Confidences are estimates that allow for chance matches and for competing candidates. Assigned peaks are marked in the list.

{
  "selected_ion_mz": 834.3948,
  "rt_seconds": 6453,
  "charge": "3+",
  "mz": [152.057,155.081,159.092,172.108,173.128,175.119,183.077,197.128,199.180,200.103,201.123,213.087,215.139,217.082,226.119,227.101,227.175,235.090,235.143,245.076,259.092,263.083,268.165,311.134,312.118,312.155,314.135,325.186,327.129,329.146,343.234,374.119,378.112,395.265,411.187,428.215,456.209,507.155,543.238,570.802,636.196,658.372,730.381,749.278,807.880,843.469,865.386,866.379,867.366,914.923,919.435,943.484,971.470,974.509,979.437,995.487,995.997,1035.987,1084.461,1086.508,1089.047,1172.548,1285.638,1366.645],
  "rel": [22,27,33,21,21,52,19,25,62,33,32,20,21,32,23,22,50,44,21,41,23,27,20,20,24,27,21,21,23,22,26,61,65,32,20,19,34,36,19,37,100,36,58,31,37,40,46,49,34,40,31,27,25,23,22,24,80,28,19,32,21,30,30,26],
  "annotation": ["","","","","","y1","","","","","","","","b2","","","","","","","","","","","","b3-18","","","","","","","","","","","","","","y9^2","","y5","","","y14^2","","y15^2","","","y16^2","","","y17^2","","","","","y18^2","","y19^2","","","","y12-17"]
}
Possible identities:
#1 DTLTELVDAC[+57.0215]AGDNRPDC[+57.0215]PILR - 90%
Mods: carbamidomethylation on C10 and carbamidomethylation on C18; Monoisotopic mass: 2500.1686 Da; Explained intensity: 20%; Cleavages seen: 10 of 21; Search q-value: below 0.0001; Source protein: Cu(I)-responsive transcriptional regulator (cueR, Q5LVA9); Protein positions: 102-123; Species: Ruegeria pomeroyi; Observed mass: 2500.163 Da
Another precursor seems to contribute: QAEVAGDMTAQLLNDGQFMHPVK, 3+, precursor 834.07. Ions: 200.103 [b2]; 329.146 [b3]; 343.234 [y3]; 428.215 [b4]; 943.484 [y8]; 1172.548 [y10]; 1285.638 [y11]

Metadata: The study's record names Alteromonas macleodii and Ruegeria pomeroyi DSS-3. Proteins were proteolysed with trypsin. Acquisition instrument: Orbitrap Fusion.